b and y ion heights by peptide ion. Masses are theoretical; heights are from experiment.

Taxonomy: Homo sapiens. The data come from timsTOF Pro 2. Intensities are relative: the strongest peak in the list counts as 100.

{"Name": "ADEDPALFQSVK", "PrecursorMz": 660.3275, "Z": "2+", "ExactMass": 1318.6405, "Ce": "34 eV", "mass": [316.114,431.141,461.272,608.340,712.315,721.424,889.514,1004.541,1074.474], "height": [40,100,24,57,29,14,59,29,12], "ion": ["b3+","b4+","y4+","y5+","b7+","y6+","y8+","y9+","b10+"]}

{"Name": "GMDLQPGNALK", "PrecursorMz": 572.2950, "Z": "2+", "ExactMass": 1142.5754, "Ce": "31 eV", "mass": [260.197,304.096,331.234,417.180,445.277,502.298,545.239,599.351,727.410,813.356,840.494,884.393,955.521,1086.561], "height": [4,15,4,10,8,9,2,100,12,4,5,1,8,1], "ion": ["y2+","b3+","y3+","b4+","y4+","y5+","b5+","y6+","y7+","b8+","y8+","b9+","y9+","y10+"]}

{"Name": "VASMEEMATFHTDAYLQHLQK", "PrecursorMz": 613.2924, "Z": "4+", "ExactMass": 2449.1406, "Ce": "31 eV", "mass": [258.145,275.171,327.190,388.255,518.228,525.314,558.296,608.820,653.373,677.349,725.802,750.883,766.457,801.407,836.926,902.446,929.520,966.967,1000.557,1031.489,1031.953,1097.009], "height": [39,59,93,37,24,70,65,44,55,59,17,59,14,14,65,100,39,63,17,54,69,18], "ion": ["b3+","y2+","y5++","y3+","b5+","y4+","y9++","y10++","y5+","y11++","b13++","y12++","y6+","y13++","y14++","y15++","y7+","y16++","y8+","y17++","b18++","y18++"]}